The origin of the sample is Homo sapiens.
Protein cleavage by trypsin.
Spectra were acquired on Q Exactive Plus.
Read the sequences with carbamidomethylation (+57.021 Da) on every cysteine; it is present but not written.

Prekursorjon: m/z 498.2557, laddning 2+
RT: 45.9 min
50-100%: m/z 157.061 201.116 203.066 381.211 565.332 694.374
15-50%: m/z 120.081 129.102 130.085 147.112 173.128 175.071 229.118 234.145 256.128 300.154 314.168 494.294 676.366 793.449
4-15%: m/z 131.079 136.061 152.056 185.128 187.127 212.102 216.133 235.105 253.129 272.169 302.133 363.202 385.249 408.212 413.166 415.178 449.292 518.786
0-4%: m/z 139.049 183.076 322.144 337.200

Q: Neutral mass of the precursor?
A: 994.497 Da, the result of (m/z minus 1.00728) times 2.

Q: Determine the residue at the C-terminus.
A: Lysine, written K.

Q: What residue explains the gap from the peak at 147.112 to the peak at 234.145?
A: A difference of 87.033 is observed; it matches serine (S), residue mass 87.032.

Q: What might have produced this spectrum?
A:
1) SDVEAIFSK [0.99]

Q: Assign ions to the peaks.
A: 147.112: y1, 234.145: y2, 381.211: y3, 494.294: y4, 565.332: y5, 694.374: y6, 793.449: y7, 203.066: b2, 302.133: b3, 129.102: y1-H2O, 130.085: y1-NH3, 216.133: y2-H2O, 363.202: y3-H2O, 676.366: y6-H2O, 413.166: b4-H2O, 175.071: a2, 185.128: internal AI, 229.118: internal VE, 235.105: internal FS, 300.154: internal VEA, 314.168: internal EAI, 415.178: internal DVEA, 120.081: Imm-F

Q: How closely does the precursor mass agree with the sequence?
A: The m/z calculates to 498.2558, so the error is -0.3 ppm.

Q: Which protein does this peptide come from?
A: Heterogeneous nuclear ribonucleoprotein C-like 1 (HNRNPCL1, O60812), residues 31 to 39; the same sequence is also encoded elsewhere (other genes: 3).

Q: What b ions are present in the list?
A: b2 and b3.